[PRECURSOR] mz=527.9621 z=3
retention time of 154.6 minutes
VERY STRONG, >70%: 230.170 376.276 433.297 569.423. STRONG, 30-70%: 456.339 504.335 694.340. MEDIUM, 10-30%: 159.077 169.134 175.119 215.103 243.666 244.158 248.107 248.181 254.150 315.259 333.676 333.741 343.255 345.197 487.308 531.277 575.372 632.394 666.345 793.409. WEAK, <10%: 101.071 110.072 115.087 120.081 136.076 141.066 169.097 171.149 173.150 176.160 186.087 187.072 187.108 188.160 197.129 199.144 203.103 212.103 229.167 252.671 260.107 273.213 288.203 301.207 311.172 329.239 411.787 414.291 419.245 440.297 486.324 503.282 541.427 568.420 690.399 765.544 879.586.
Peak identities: 230.170 cleaved tag, 433.297 y2, 376.276 y1, 504.335 y3, 694.340 b3, 793.409 b4, 345.197 b1, 575.372 y4, 531.277 b2, 487.308 y3-NH3, 244.158 y3-NH3(2+), 666.345 a3, 136.076 immonium Y, 252.671 y3(2+), 503.282 a2, 690.399 y5, 486.324 y3-H2O
First choice: (tmt)-DWYVVDAAGK(tmt)
Est. probability: 99%
Modifications: a TMT 6/10/11-plex tag on the N-terminus and a TMT 6/10/11-plex tag on K10 | Bonds covered: 9 of 9 | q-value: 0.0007 | Stretches of unproven order: none
Another precursor seems to contribute: (tmt)-ILIPVGGAGAQK(tmt) (3+, m/z 528.01): 456.339 b2, 569.423 b3, 632.394 y4, 765.544 b5, 879.586 b7

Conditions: Digested with trypsin. Mass spectrometer: Q Exactive HF. Fragmentation method: HCD.